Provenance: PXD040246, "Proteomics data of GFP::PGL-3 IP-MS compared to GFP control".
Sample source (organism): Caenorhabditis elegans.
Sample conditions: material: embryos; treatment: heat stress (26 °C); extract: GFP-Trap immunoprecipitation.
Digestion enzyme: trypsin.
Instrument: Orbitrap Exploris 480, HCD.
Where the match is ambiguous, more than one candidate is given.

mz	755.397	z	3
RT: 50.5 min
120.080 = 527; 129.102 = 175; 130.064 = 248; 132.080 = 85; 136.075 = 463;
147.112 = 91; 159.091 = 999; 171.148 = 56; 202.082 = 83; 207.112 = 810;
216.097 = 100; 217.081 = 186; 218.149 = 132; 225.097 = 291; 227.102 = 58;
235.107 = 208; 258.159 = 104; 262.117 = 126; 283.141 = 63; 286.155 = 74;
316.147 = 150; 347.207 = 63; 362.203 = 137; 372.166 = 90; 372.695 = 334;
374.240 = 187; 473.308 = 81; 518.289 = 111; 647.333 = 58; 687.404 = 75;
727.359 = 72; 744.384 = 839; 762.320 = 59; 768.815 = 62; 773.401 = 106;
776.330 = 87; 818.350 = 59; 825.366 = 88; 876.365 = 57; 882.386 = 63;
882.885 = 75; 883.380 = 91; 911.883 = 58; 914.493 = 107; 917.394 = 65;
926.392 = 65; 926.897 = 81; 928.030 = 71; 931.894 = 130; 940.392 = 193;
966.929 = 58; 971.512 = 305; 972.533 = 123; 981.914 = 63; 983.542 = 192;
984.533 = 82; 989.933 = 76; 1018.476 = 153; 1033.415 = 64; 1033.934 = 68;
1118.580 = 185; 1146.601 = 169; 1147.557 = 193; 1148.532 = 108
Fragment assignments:
  147.112 y1 +K
  362.203 y3 +TN
  518.289 y5 +GV
  647.333 y6 +E
  744.384 y7 +P
  372.695 y7(2+)
  914.493 y9 +GL
  971.512 y10 +G
  1118.580 y11 +F
  217.081 b2 +TD
  316.147 b3 +V
  773.401 b7
  983.542 b9 +PL
  1146.601 b10 +Y
  129.102 y1-18
  727.359 y7-17
  262.117 int FGG
  120.080 imm(F)
  136.075 imm(Y)
Peptide candidates:
#1 TDVLTKDPLYFGGLPEGVTNK | secure
Mods: none
Elemental formula: C103H162N24O33
Cleavages seen: 12 of 20
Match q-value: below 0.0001
Residues whose order the peaks leave open: T1-D2, L4-D7, P8-L9, G13-L14, G17-V18, T19-N20